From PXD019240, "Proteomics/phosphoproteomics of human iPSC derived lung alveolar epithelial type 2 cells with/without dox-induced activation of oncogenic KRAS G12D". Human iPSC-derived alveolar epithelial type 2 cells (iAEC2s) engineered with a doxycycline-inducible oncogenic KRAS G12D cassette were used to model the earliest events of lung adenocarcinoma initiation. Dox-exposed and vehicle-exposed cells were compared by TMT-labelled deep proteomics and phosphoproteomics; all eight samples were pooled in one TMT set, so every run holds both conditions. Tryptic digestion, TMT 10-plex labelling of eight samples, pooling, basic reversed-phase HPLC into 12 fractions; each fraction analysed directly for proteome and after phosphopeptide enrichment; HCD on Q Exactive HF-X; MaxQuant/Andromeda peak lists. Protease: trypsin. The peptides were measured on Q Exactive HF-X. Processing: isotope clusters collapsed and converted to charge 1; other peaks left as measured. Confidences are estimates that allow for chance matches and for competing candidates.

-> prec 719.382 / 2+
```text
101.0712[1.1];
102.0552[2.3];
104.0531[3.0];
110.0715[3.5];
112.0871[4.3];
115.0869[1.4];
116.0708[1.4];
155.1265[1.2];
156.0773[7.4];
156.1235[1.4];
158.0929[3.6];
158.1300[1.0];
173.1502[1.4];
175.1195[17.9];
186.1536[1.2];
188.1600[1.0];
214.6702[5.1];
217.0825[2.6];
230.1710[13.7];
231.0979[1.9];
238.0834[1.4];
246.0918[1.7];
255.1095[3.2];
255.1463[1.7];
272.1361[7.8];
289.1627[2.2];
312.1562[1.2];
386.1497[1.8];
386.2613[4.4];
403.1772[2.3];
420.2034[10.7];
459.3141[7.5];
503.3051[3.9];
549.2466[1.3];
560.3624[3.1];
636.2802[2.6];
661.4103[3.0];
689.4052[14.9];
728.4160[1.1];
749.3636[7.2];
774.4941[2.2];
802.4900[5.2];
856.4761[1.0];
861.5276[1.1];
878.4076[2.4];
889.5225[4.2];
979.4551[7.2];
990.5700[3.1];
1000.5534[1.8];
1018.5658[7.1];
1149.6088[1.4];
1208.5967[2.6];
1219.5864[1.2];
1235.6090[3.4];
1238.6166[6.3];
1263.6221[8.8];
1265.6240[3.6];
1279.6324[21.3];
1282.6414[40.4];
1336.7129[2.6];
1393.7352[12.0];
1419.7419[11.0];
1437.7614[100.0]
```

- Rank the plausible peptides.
  TK(+229.16)TEISEMNR - confident

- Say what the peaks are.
  175.1195 y1 | 289.1627 y2 | 420.2034 y3 | 549.2466 y4 | 636.2802 y5 | 749.3636 y6 | 878.4076 y7 | 979.4551 y8 | 1336.7129 y9 | 459.3141 b2 | 560.3624 b3 | 689.4052 b4 | 802.4900 b5 | 889.5225 b6 | 1018.5658 b7 | 1149.6088 b8 | 158.0929 y1-NH3 | 272.1361 y2-NH3 | 403.1772 y3-NH3 | 1000.5534 b7-H2O | 661.4103 a4 | 774.4941 a5 | 861.5276 a6 | 990.5700 a7 | 1437.7614 prec | 102.0552 immonium E | 104.0531 immonium M | 112.0871 immonium R-NH3 | 230.1710 tag ion

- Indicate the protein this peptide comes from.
  Keratin, type II cytoskeletal 8 (KRT8, P05787), residues 303 to 312.

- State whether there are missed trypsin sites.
  1, on the C-terminal side of K2.